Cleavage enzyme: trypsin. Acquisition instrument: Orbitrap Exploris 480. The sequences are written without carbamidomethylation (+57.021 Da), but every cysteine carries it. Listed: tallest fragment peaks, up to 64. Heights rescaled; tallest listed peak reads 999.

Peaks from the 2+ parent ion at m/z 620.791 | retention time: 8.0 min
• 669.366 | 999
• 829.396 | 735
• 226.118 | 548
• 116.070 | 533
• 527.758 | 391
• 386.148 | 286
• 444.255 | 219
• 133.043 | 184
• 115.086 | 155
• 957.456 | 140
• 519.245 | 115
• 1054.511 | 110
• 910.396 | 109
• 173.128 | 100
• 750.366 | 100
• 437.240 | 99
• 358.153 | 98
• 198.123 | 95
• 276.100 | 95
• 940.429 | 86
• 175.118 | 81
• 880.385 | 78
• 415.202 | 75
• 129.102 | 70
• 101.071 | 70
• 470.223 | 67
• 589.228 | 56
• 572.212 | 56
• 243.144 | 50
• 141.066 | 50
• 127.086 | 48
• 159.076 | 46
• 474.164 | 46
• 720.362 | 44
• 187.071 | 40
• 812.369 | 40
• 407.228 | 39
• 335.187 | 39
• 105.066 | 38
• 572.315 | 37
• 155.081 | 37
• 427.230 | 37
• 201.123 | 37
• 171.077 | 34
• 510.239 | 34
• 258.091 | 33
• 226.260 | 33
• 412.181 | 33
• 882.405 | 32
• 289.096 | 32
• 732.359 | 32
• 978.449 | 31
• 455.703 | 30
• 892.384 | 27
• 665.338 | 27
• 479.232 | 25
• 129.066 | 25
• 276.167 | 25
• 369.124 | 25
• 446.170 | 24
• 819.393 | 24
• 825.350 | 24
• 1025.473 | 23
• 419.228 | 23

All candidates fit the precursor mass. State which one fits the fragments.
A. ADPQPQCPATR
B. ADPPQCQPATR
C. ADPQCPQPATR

Option C.

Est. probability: 99%
Interpreted peaks: 175.118 is y1, 276.167 is y2, 444.255 is y4, 572.315 is y5, 669.366 is y6, 335.187 is y6 2+, 829.396 is y7, 415.202 is y7 2+, 957.456 is y8, 479.232 is y8 2+, 1054.511 is y9, 527.758 is y9 2+, 187.071 is b2, 412.181 is b4, 572.212 is b5, 427.230 is y4-NH3, 812.369 is y7-NH3, 940.429 is y8-NH3, 470.223 is y8-H2O 2+, 519.245 is y9-NH3 2+, 159.076 is a2, 198.123 is internal-PQ-CO, 226.118 is internal-PQ, 258.091 is internal-CP, 289.096 is internal-QC, 386.148 is internal-PQC, 101.071 is imm(Q), 133.043 is imm(C(cam))